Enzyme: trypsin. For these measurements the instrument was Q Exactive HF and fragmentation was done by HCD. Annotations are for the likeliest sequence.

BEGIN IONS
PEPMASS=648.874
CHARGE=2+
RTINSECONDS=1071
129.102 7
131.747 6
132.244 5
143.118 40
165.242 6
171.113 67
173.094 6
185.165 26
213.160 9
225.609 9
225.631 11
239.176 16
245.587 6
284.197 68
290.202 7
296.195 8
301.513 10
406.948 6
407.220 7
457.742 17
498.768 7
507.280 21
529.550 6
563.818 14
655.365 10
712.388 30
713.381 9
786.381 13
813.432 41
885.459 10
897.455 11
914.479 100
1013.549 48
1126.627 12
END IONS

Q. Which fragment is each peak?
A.
129.102	y1-H2O
143.118	a2
171.113	b2
185.165	VI-CO internal
213.160	VI internal
284.197	b3
407.220	y7^2+
457.742	y8^2+
498.768	y9-NH3^2+
507.280	y9^2+
563.818	y10^2+
655.365	y5
712.388	y6
813.432	y7
897.455	y8-NH3
914.479	y8
1013.549	y9
1126.627	y10

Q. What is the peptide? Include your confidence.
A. AVIVTTGSQHRK
How sure: near certain

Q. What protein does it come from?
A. Thioredoxin reductase (trxB, A0ABY6I8M1), residues 108 to 119.